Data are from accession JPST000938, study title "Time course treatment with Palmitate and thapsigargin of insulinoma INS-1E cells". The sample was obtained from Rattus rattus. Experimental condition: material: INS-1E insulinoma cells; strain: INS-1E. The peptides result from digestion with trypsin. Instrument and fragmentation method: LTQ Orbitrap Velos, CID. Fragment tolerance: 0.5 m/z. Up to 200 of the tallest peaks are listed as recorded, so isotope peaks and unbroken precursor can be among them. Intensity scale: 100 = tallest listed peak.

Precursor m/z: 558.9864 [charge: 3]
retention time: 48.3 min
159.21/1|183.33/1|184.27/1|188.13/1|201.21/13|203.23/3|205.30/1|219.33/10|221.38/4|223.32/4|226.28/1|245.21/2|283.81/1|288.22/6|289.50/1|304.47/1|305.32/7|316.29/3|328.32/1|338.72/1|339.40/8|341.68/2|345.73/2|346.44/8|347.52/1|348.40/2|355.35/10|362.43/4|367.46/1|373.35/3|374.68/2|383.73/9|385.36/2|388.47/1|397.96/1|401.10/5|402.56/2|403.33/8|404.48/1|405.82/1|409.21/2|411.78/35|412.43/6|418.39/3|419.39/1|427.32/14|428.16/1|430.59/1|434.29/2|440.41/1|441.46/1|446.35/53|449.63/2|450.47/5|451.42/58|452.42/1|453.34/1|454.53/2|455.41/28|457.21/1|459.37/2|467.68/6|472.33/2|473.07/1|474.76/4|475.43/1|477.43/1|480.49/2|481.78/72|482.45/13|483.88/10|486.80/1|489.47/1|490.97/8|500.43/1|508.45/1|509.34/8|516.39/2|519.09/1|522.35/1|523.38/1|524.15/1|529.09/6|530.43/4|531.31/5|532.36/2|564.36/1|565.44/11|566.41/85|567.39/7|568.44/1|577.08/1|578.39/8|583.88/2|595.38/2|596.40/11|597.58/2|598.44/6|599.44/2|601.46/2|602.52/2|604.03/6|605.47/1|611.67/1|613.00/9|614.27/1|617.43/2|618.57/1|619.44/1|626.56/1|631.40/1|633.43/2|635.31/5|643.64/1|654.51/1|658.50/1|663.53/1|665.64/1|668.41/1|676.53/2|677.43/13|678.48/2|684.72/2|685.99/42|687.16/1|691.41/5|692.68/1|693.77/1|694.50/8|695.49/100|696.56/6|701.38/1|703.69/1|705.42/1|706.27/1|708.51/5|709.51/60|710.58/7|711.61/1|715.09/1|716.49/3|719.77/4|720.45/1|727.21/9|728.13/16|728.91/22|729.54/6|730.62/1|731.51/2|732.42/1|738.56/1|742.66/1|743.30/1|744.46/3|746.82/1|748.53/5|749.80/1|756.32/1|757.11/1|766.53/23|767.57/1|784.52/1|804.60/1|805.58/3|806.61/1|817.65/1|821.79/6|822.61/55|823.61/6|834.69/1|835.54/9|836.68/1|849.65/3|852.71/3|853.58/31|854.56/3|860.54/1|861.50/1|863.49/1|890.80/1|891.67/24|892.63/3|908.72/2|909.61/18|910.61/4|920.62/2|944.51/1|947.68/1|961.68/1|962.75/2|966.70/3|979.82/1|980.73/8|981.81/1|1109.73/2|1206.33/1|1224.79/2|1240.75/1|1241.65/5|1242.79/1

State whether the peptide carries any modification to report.
Yes, it carries an iTRAQ 8-plex tag on the N-terminus and an iTRAQ 8-plex tag on K10.

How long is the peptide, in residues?
10 residues.

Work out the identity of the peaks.
ion	m/z
y1 +K(itraq8)	451.42
y2 +D	566.41
y3 +E	695.49
y4 +A	766.53
y4^2	383.73
y5 +S	853.58
y5^2	427.32
y6 +L	966.70
y6^2	483.88
b1 +(itraq8)-G	362.43
b2 +F	509.34
b3 +S	596.40
b4 +L	709.51
b4^2	355.35
b5 +L	822.61
b5^2	411.78
b6 +S	909.61
b6^2	455.41
b7 +A	980.73
b7^2	490.97
b8 +E	1109.73
b9^2 +D	613.00
y3-H2O	677.43
y4-H2O	748.53
y5-H2O	835.54
b3-H2O	578.39
b6-H2O	891.67
b6-H2O^2	446.35
b7-H2O^2	481.78
y1 13C	452.42
y2 13C	567.39
b3 13C	597.58
y3-H2O 13C	678.48
y3 13C	696.56
b4 13C	710.58
y4 13C	767.57
b5 13C	823.61
y5-H2O 13C	836.68
y5 13C	854.56
b6-H2O 13C	892.63
b6 13C	910.61
b7 13C	981.81

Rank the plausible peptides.
(itraq8)-GFSLLSAEDK(itraq8)
ID confidence: almost certain

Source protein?
Poly [ADP-ribose] polymerase 1 (Parp1, P27008, Rattus norvegicus), residues 183 to 192.